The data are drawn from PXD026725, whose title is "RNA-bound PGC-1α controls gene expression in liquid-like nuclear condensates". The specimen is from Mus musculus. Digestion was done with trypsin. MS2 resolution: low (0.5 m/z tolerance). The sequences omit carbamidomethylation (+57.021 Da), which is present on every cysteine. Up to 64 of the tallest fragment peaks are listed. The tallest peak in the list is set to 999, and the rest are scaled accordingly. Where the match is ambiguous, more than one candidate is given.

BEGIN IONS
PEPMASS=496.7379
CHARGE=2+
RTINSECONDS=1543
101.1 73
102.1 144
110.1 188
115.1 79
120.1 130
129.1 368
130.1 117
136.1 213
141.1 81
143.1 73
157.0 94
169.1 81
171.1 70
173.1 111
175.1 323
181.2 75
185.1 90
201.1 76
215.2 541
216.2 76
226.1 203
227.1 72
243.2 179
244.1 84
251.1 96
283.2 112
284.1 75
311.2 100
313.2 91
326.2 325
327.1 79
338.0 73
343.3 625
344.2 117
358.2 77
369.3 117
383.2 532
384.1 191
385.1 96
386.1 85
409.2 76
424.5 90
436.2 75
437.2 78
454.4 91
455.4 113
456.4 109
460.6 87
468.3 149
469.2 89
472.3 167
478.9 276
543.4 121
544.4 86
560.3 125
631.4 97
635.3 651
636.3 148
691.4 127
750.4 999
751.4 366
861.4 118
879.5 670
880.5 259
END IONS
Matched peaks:
- 136.1: Imm-Y
- 157.0: y1-H2O+
- 175.1: y1+
- 215.2: a2+
- 243.2: b2+
- 326.2: y3-NH3+
- 343.3: y3+
- 358.2: b3+
- 472.3: y4+
- 635.3: y5+
- 636.3: y5+ iso1
- 750.4: y6+
- 751.4: y6+ iso1
- 861.4: y7-H2O+
- 879.5: y7+
- 880.5: y7+ iso1
Best hit: IEDYEPAR
Match probability: 0.99
Mods: none; Molecular formula: C43H65N11O16; Calculated mass: 991.4611 Da; Error: +0.2 ppm; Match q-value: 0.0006; From protein: Cell surface hyaluronidase (Cemip2, Q5FWI3); Location: 1098-1105; Species: Mus musculus; Residues whose order the peaks leave open: P6-A7